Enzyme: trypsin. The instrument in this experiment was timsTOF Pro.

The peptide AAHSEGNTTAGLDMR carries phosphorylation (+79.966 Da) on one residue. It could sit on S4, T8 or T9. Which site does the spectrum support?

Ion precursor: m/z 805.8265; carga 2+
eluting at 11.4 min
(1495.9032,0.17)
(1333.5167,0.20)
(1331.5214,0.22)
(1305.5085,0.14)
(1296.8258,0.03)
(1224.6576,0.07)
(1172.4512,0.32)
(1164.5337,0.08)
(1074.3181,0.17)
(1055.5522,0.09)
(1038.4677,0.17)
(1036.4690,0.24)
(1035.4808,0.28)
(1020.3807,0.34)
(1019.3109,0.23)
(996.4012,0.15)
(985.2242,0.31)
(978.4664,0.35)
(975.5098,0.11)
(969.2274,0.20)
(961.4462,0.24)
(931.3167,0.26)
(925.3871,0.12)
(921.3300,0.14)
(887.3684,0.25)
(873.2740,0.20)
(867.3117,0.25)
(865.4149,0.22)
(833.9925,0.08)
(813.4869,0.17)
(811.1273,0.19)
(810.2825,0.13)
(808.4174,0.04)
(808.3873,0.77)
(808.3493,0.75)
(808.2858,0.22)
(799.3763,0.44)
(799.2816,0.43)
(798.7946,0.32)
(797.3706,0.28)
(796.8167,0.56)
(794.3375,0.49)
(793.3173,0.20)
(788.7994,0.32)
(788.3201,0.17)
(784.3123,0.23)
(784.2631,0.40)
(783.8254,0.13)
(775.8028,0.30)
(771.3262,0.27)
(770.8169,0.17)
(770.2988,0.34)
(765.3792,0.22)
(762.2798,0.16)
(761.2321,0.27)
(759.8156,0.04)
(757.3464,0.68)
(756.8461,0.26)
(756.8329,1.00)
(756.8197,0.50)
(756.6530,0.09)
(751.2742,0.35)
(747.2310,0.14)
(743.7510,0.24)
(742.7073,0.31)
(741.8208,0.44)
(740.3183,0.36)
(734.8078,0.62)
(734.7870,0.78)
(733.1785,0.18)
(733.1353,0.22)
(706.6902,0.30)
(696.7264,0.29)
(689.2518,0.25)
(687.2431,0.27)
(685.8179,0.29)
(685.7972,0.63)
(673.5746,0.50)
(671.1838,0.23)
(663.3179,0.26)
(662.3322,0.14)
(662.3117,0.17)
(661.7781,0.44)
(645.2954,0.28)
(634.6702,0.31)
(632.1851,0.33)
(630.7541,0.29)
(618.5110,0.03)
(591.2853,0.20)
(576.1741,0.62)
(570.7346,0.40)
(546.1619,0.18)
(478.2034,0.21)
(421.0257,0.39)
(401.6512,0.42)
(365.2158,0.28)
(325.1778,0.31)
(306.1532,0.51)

The site turns out to be S4: AAHS[Phospho]EGNTTAGLDMR. b5 at 576.1741, y9 at 978.4664 and y10 at 1035.4808 can be explained by S4 but not by T8. For b5 at 576.1741, y9 at 978.4664 and y10 at 1035.4808, S4 gives a match and placement on T9 gives none.

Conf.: 99%
Labelled peaks: 478.2034 = b5-H3PO4, 576.1741 = b5, 591.2853 = y5, 645.2954 = y6-NH3, 662.3322 = y6, 685.8179 = y13-H3PO4²⁺, 734.8078 = y13²⁺, 747.2310 = b7, 756.8461 = precursor-H3PO4²⁺, 796.8167 = precursor-H2O²⁺, 931.3167 = b9-H2O, 961.4462 = y9-NH3, 978.4664 = y9, 1020.3807 = b10, 1035.4808 = y10, 1164.5337 = y11, 1172.4512 = b12-H2O, 1305.5085 = b13, 1331.5214 = y12